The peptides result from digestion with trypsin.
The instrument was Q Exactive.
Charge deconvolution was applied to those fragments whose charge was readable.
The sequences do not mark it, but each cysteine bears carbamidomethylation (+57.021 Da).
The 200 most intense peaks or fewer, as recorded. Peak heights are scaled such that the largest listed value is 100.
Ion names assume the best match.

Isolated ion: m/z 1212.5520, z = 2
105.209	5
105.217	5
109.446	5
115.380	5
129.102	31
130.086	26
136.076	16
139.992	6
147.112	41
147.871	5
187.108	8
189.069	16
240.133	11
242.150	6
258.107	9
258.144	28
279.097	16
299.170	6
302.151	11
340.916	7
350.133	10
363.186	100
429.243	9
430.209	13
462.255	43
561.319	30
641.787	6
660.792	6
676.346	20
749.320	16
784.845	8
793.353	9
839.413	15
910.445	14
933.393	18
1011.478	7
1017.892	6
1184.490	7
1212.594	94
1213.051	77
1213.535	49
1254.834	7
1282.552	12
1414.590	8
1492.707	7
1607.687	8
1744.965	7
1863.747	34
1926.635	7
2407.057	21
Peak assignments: y1+ +K at 147.112, y3+ +SE at 363.186, y4+ +V at 462.255, y5+ +V at 561.319, y6+ +D at 676.346, y7+ +Y at 839.413, y8+ +A at 910.445, y9+ +T at 1011.478, y13+ at 1492.707, b2+ +MG at 189.069, b3+ +L at 302.151, b4+ +Q at 430.209, b11+ at 1282.552, b11++ at 641.787, b14++ +MTA at 793.353, b16+ +YD at 1863.747, y1-H2O+ at 129.102, y1-NH3+ at 130.086, y2-H2O+ at 258.144, b13-NH3++ at 749.320, b14-NH3++ at 784.845, VS internal at 187.108, LQ internal at 242.150, QE internal at 258.107, YD internal at 279.097, GLQ internal at 299.170, AYD internal at 350.133, imm Y at 136.076
Likeliest peptide: MGLQECVNHNVMTAYDVVSEK (99%)
Theoretical neutral mass: 2423.0920 Da
Share of listed intensity explained: 60%
Bond coverage: 13 of 20
Source protein: Peptidase M24 domain-containing protein (DASC09_042280, A0AAV5QPR5)
Location: 293-313
Neutral mass: 2423.089 Da